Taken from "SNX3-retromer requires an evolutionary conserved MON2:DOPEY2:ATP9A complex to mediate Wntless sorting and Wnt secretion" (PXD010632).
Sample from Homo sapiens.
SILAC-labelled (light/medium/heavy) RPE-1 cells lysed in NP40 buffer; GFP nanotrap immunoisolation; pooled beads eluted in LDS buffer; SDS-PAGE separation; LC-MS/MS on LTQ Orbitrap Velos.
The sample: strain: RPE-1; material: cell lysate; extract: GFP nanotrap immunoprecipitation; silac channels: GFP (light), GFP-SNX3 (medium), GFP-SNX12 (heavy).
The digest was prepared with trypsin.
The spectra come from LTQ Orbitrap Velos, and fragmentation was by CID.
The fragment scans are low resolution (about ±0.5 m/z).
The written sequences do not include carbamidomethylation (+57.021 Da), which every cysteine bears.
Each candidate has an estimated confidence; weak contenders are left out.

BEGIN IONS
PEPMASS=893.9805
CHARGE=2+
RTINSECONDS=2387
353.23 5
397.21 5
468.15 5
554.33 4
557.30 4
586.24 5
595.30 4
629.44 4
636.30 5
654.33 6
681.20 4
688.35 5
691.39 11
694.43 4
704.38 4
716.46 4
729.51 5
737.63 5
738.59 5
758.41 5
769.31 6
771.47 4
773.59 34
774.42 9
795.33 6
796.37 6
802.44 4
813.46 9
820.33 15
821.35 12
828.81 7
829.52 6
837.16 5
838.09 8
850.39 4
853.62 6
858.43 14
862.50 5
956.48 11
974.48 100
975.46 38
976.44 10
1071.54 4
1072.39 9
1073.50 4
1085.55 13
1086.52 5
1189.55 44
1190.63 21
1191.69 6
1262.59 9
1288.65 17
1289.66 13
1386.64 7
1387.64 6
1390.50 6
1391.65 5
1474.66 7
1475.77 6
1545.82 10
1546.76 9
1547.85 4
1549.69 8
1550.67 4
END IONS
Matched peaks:
mz,ion
397.21,y3 +LEK(+8)
654.33,y5 +EQ
974.48,y8 +PSK(+8)
1189.55,y10 +SQ
595.30,y10++
1288.65,y11 +V
1474.66,y13 +GE
1545.82,y14 +A
773.59,y14++
813.46,b8
1262.59,b12
636.30,y5-H2O
956.48,y8-H2O
1085.55,y9-NH3
353.23,b4-NH3
795.33,b8-H2O
975.46,y8 isotope
1086.52,y9-NH3 isotope
1190.63,y10 isotope
1289.66,y11 isotope
1546.76,y14 isotope
Sequence: IQAGEVSQPSK(+8)EQLEK(+8)
Confidence in the match: 99%
Modified residues: a heavy SILAC label on K11 and a heavy SILAC label on K16 | Theoretical neutral mass: 1785.9443 Da | Share of listed intensity explained: 58% | Bonds covered: 8 of 15 | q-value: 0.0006 | Protein match: Partner of Y14 and mago (PYM1, Q9BRP8)